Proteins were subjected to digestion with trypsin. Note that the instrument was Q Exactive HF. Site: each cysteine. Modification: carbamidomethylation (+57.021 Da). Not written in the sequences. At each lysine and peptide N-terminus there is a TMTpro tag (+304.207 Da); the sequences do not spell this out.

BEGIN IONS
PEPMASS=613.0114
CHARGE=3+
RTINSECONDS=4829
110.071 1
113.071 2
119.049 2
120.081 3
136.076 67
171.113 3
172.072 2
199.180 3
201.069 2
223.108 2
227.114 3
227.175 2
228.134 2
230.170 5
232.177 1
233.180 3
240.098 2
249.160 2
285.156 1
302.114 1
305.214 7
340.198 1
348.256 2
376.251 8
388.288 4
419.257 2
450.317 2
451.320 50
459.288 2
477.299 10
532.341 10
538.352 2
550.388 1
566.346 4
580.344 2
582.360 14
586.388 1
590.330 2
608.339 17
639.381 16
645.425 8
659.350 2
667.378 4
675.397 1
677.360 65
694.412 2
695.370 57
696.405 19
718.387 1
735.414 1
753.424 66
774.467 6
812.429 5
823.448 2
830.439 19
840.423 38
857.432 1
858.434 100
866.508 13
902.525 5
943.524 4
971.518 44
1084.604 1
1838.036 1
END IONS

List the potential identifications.
ATMSYLLGGGMK [confident]

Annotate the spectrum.
451.320 → y1
582.360 → y2
639.381 → y3
696.405 → y4
753.424 → y5
866.508 → y6
376.251 → b1
477.299 → b2
608.339 → b3
695.370 → b4
858.434 → b5
971.518 → b6
1084.604 → b7
459.288 → b2-H2O
590.330 → b3-H2O
677.360 → b4-H2O
840.423 → b5-H2O
348.256 → a1
580.344 → a3
667.378 → a4
830.439 → a5
943.524 → a6
171.113 → internal LG
172.072 → internal GGG
199.180 → internal LL-CO
227.175 → internal LL
228.134 → internal LGG
285.156 → internal LGGG
136.076 → Imm-Y
305.214 → cleaved tag

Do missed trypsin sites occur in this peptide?
None present.

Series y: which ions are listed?
y1, y2, y3, y4, y5 and y6.

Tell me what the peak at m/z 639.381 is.
The peak at m/z 639.381 is assigned to y3, which represents the last 3 residues (GMK), charge 1+.

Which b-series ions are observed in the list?
b1, b2, b3, b4, b5, b6 and b7.